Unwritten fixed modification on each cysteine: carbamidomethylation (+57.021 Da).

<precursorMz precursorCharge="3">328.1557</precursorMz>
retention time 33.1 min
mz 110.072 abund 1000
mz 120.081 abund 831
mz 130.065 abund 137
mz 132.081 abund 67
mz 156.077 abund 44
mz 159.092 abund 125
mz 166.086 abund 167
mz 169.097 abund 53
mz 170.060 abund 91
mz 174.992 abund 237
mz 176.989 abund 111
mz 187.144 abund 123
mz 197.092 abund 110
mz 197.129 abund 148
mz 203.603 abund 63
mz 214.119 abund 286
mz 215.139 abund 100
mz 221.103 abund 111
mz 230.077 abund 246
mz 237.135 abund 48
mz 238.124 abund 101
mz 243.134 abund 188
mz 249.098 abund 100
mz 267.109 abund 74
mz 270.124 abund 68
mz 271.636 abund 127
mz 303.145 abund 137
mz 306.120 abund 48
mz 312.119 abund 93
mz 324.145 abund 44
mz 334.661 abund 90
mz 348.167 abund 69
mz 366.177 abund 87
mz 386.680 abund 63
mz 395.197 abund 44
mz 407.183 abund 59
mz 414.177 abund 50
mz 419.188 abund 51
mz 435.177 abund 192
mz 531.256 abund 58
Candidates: {"QWHVEHF": 0.80}
Measured neutral mass: 981.445 Da
Marked peaks: [(110.07, "Imm-H"), (120.08, "Imm-F"), (159.09, "Imm-W"), (166.09, "y1"), (237.14, "HV internal"), (249.10, "EH-18 internal"), (267.11, "EH internal"), (303.15, "y2"), (324.15, "WH internal"), (334.66, "y5^2"), (348.17, "HVE-18 internal"), (366.18, "HVE internal"), (414.18, "y3-18"), (435.18, "b3-17"), (531.26, "y4")]

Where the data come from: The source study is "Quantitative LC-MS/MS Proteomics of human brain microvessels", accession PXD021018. The origin of the sample is Homo sapiens. The sample: material: brain microvessels; extract: tryptic peptides (FASP). Proteins were proteolysed with trypsin. The peptide ions were fragmented by HCD; the mass spectrometer was Q Exactive HF.